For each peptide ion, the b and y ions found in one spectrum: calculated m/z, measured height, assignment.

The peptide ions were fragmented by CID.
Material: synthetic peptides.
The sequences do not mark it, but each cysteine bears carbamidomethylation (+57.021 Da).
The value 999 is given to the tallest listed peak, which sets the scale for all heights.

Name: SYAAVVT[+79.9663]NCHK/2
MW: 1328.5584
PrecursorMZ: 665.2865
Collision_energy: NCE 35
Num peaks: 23
251.10 280 b2
284.17 80 y2
322.14 509 b3
393.18 460 b4
419.67 40 y6++
444.20 210 y3
469.20 90 y7++
492.25 529 b5
504.72 440 y8++
540.24 999 y9++
558.25 589 y4
591.31 200 b6
592.23 50 b10++
621.77 150 y10++
739.26 500 y5
772.33 30 b7
838.33 869 y6
886.37 30 b8
937.40 470 y7
1008.43 220 y8
1046.40 40 b9
1079.47 120 y9
1183.46 190 b10

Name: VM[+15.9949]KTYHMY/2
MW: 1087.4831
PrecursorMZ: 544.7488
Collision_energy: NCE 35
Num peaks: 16
182.08 123 y1
247.11 25 b2
313.12 358 y2
375.21 25 b3
388.69 148 b6++
421.70 25 y6++
450.18 185 y3
454.21 999 b7++
476.25 62 b4
495.21 49 y7++
613.24 160 y4
639.32 86 b5
714.29 25 y5
776.38 555 b6
842.39 49 y6
907.42 74 b7

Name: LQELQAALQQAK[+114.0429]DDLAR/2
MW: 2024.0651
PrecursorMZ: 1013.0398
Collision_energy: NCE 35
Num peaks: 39
359.24 190 y3
371.19 190 b3
474.27 300 y4
484.28 130 b4
515.77 10 y8++
579.80 10 y9++
589.29 490 y5
612.34 80 b5
636.34 20 y10++
671.86 20 y11++
683.37 170 b6
707.38 40 y12++
754.41 310 b7
771.41 40 y13++
776.41 10 b13++
827.95 250 y14++
831.43 639 y6
833.92 50 b14++
867.49 290 b8
892.47 390 y15++
902.47 819 y7
925.98 20 b16++
956.50 659 y16++
995.55 599 b9
1030.53 609 y8
1123.61 180 b10
1158.59 969 y9
1194.65 160 b11
1271.67 999 y10
1342.71 839 y11
1413.74 779 y12
1436.79 190 b12
1541.80 270 y13
1551.81 150 b13
1654.89 60 y14
1666.84 120 b14
1779.92 60 b15
1783.93 50 y15
1850.96 100 b16

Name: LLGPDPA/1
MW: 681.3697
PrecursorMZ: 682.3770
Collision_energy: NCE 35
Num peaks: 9
227.18 40 b2
284.20 60 b3
302.13 70 y3
381.25 20 b4
399.19 180 y4
456.21 789 y5
496.28 999 b5
569.29 110 y6
593.33 180 b6

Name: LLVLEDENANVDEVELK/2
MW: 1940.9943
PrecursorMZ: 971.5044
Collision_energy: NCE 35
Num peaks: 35
326.24 186 b3
389.24 256 y3
439.33 186 b4
473.25 93 y8++
488.31 302 y4
508.77 116 y9++
565.79 999 y10++
568.37 232 b5
617.35 232 y5
630.31 116 y11++
683.40 279 b6
687.82 70 y12++
732.38 906 y6
752.34 93 y13++
808.89 279 y14++
812.44 302 b7
831.45 441 y7
858.42 767 y15++
914.96 488 y16++
926.48 465 b8
945.49 999 y8
997.52 372 b9
1016.53 511 y9
1111.56 209 b10
1130.57 534 y10
1210.63 511 b11
1259.61 395 y11
1325.66 232 b12
1374.64 511 y12
1454.70 302 b13
1503.68 349 y13
1553.77 209 b14
1616.77 163 y14
1682.81 209 b15
1795.90 93 b16

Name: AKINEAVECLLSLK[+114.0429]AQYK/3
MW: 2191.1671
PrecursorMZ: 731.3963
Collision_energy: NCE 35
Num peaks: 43
310.18 150 y2
313.22 40 b3
314.18 60 b6++
363.71 20 b7++
376.21 50 y5++
427.27 50 b4
428.23 50 b8++
432.75 80 y6++
438.23 100 y3
476.27 150 y7++
508.25 60 b9++
509.27 609 y4
532.81 150 y8++
556.31 180 b5
564.79 60 b10++
589.35 70 y9++
621.33 60 b11++
627.35 110 b6
664.85 150 b12++
669.37 180 y10++
721.39 20 b13++
751.41 669 y5
783.42 70 y12++
818.94 170 y13++
842.46 210 b14++
855.46 170 b8
864.49 410 y6
877.98 130 b15++
883.46 100 y14++
940.48 200 y15++
942.01 160 b16++
951.53 999 y7
997.02 649 y16++
1015.49 190 b9
1023.54 280 b17++
1064.61 300 y8
1128.57 270 b10
1177.69 60 y9
1241.66 220 b11
1328.69 40 b12
1337.72 20 y10
1441.77 60 b13
1466.77 20 y11

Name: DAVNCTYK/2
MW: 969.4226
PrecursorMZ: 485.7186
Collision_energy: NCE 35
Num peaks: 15
147.11 10 y1
187.07 230 b2
286.14 200 b3
310.18 50 y2
343.15 10 y5++
392.69 360 y6++
400.18 30 b4
411.22 40 y3
428.21 30 y7++
560.21 20 b5
571.25 120 y4
661.26 20 b6
685.30 999 y5
784.37 509 y6
824.32 40 b7

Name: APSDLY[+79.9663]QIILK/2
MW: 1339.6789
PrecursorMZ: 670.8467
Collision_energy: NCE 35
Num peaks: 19
256.13 30 b3
260.20 130 y2
371.16 80 b4
373.28 100 y3
484.24 70 b5
486.36 150 y4
543.29 10 y8++
586.80 140 y9++
614.42 90 y5
635.33 999 y10++
727.27 30 b6
855.33 50 b7
857.45 350 y6
968.41 130 b8
970.54 210 y7
1081.50 170 b9
1085.56 200 y8
1172.60 270 y9
1194.58 90 b10

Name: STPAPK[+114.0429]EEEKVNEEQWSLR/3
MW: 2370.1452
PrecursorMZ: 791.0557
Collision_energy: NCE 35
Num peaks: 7
561.31 62 y4
709.36 62 y11++
773.88 999 y12++
1008.00 375 y15++
1043.51 125 y16++
1061.50 62 y8
1092.04 437 y17++

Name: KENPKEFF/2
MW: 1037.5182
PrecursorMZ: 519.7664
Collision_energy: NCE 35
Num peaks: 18
166.09 230 y1
258.14 77 b2
313.15 634 y2
334.18 19 y5++
363.69 115 b6++
372.19 327 b3
391.20 38 y6++
437.23 999 b7++
442.20 96 y3
455.72 38 y7++
469.24 192 b4
570.29 173 y4
597.34 500 b5
667.34 788 y5
726.38 384 b6
781.39 615 y6
873.45 211 b7
910.43 577 y7

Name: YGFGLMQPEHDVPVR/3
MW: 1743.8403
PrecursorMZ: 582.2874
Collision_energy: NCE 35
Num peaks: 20
221.09 70 b2
361.70 30 y6++
368.16 70 b3
371.24 40 y3
425.18 40 b4
426.22 50 y7++
470.31 60 y4
474.75 210 y8++
538.27 210 b5
604.30 739 y10++
638.28 10 b11++
660.84 260 y11++
669.31 40 b6
687.81 30 b12++
689.35 999 y12++
722.39 20 y6
762.89 500 y13++
791.40 350 y14++
797.37 70 b7
948.49 60 y8